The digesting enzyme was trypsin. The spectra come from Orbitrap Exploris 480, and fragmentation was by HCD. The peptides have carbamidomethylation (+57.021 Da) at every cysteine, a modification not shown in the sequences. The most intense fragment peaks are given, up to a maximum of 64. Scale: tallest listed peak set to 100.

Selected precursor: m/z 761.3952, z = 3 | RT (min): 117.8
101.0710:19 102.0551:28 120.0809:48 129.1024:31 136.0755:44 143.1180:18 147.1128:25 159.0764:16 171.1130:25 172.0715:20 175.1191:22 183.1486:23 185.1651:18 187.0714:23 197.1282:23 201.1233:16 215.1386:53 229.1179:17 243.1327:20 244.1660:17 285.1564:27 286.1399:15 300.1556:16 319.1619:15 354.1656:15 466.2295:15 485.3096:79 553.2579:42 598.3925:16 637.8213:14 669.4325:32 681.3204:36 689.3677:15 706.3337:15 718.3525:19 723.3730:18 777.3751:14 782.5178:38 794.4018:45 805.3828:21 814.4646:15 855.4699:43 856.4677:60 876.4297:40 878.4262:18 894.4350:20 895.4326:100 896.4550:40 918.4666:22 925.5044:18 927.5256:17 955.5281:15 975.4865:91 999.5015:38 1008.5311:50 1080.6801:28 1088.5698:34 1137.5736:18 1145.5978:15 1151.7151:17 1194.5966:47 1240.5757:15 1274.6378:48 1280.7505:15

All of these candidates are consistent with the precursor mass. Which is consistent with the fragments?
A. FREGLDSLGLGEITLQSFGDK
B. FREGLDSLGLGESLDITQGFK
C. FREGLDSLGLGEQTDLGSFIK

A, which is FREGLDSLGLGEITLQSFGDK. Matched b and y ions stand at 17 for A, 12 for B and 12 for C.

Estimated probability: 99%
Annotation: imm Q at 101.07; imm E at 102.06; imm F at 120.08; y_1-H2O at 129.10; y_1 at 147.11; int. GLD at 286.14; int. EGL at 300.16; y_3 at 319.16; y_4 at 466.23; y_5 at 553.26; b_12++ at 637.82; y_6 at 681.32; b_6 at 718.35; y_7-NH3 at 777.38; y_7 at 794.40; b_7 at 805.38; y_8-NH3 at 878.43; b_8 at 918.47; b_9 at 975.49; y_9 at 1008.53; b_10 at 1088.57; y_10 at 1137.57; b_11 at 1145.60; y_11 at 1194.60; b_12 at 1274.64
Probable co-eluting peptide: EIEAGQLLAIPLAGK/2 at m/z 761.94, with b_2 at 243.13; y_5 at 485.31; y_6 at 598.39; y_7 at 669.43; y_8 at 782.52; y_11 at 1080.68; y_12 at 1151.72; y_13 at 1280.75